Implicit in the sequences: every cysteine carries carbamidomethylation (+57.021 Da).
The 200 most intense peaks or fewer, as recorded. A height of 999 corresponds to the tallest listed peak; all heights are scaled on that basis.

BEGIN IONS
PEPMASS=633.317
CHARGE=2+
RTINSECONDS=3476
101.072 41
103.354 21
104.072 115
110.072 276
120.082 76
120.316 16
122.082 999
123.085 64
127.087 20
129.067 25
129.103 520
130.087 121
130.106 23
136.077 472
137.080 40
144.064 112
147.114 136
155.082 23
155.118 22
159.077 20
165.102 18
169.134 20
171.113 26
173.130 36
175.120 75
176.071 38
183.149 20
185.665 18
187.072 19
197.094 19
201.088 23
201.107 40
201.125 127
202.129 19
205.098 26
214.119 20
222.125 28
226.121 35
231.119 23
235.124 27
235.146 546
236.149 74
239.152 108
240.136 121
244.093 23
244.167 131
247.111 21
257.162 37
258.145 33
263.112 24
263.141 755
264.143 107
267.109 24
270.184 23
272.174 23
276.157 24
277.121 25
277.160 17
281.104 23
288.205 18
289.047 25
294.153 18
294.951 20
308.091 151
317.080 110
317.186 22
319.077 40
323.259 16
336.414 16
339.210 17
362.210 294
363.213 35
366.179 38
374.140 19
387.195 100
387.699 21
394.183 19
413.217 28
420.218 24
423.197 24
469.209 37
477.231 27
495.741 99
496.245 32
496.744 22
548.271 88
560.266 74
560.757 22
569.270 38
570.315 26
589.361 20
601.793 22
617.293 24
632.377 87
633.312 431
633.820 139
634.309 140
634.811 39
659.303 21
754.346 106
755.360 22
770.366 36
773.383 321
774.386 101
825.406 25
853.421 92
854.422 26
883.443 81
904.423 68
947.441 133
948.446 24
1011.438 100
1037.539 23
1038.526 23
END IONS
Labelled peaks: 101.072 is imm(Q), 129.103 is y1-H2O, 130.087 is y1-NH3, 130.106 is y1-H2O isotope, 136.077 is imm(Y), 137.080 is imm(Y) isotope, 147.114 is y1, 235.146 is a2, 236.149 is a2 isotope, 244.093 is AGD internal, 263.141 is b2, 264.143 is b2 isotope, 362.210 is b3, 363.213 is b3 isotope, 387.195 is y8²⁺, 387.699 is y8²⁺ isotope, 394.183 is YVM internal, 469.209 is PQAGD internal, 477.231 is y5, 548.271 is y6, 659.303 is y7-NH3, 773.383 is y8, 774.386 is y8 isotope, 904.423 is y9
Match: VYVMPQAGDASK (98%)
Modified residues: none; Chemical formula: C55H88N14O18S; Intensity explained: 42%; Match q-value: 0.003; From protein: Uncharacterized protein (IscW_ISCW022060, B7QB85); Position in protein: 515-526; Observed mass: 1264.619 Da; Residues whose order the peaks leave open: V1-Y2, P5-Q6, G8-S11

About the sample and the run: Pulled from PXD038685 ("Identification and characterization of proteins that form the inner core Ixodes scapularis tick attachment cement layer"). The study covers Ixodes scapularis and Oryctolagus cuniculus. Proteolysis: trypsin. Instrument of acquisition: Q Exactive HF.